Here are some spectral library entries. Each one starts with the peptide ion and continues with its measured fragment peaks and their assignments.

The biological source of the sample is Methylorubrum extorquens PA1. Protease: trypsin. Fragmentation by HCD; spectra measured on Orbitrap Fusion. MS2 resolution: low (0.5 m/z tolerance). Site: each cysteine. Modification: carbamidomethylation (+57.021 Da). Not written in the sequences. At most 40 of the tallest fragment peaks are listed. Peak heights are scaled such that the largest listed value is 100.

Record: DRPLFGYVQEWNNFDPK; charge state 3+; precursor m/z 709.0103
129.23 Th / 26 "y1-H2O"
136.07 Th / 40 "imm. Y"
145.15 Th / 32
159.18 Th / 35 "imm. W"
203.17 Th / 25
217.21 Th / 24
244.22 Th / 93 "y2"
290.16 Th / 23
343.37 Th / 46
453.06 Th / 22
492.11 Th / 23
539.19 Th / 23 "b9 2+"
604.27 Th / 26
629.36 Th / 40 "b5"
659.78 Th / 27
666.65 Th / 22
675.14 Th / 22
679.18 Th / 30
679.99 Th / 23
683.50 Th / 32
686.37 Th / 48 "b6"
691.45 Th / 26
695.35 Th / 25
703.87 Th / 100
705.29 Th / 45
732.39 Th / 28
734.40 Th / 33 "y6"
763.97 Th / 40
817.43 Th / 27
818.94 Th / 22
839.03 Th / 29
849.48 Th / 74 "b7"
850.53 Th / 52 "b7 M+1"
862.65 Th / 24
878.63 Th / 30
903.00 Th / 23
920.56 Th / 70 "y7"
948.57 Th / 31 "b8"
949.57 Th / 42
1067.07 Th / 34
P(correct): 0.99